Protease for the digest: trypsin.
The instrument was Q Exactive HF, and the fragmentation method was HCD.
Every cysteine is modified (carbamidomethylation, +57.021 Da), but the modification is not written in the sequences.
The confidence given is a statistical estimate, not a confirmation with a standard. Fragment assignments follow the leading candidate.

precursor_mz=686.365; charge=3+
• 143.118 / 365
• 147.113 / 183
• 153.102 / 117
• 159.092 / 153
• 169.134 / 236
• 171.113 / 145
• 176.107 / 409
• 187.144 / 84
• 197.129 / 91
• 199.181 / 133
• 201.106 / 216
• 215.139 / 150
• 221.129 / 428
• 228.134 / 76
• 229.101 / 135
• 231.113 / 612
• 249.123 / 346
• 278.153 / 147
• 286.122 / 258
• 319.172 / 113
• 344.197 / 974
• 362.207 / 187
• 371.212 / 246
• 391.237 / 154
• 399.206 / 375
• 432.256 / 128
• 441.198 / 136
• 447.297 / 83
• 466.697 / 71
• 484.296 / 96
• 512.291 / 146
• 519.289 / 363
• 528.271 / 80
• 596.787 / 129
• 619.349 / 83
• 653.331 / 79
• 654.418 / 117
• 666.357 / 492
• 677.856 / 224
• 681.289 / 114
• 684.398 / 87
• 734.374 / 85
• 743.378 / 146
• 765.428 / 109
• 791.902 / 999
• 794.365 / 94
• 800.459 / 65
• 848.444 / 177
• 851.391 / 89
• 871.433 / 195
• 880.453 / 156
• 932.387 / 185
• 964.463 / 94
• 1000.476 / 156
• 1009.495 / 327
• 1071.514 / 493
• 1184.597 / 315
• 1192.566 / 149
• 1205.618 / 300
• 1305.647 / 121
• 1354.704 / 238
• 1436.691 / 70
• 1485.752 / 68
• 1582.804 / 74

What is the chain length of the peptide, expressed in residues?
Residues: 18.

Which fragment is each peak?
y1 +K = 147.11, y2 +M = 278.15, y3 +L = 391.24, y5 +LD = 619.35, y6 +D = 734.37, y7 +H = 871.43, y8 +E = 1000.48, y9 +A = 1071.51, y10 +I = 1184.60, y12 +GL = 1354.70, y12++ = 677.86, y13 +M = 1485.75, y13++ = 743.38, y14 +P = 1582.80, y14++ = 791.90, y15++ +L = 848.44, b2 +FT = 249.12, b3 +L = 362.21, b2-H2O = 231.11, b3-H2O = 344.20, a2 = 221.13, GL-CO internal = 143.12, GL internal = 171.11, TL-CO internal = 187.14, TL-H2O internal = 197.13, PM-CO internal = 201.11, TL internal = 215.14, PM internal = 229.10, PMG internal = 286.12, LPMG internal = 399.21, PMGLI internal = 512.29

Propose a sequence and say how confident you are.
FTLLPMGLIAEHDLDLMK
Confidence: high, 99%

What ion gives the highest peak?
The peak at m/z 791.902 belongs to y14++, i.e. the last 14 residues (PMGLIAEHDLDLMK), charge 2+.

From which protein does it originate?
AMP nucleosidase (H16_A2742, Q0K850), residues 264 to 281; number of other genes with the same peptide: 1.

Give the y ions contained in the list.
y1, y2, y3, y5, y6, y7, y8, y9, y10, y12, y13, y14 and y15.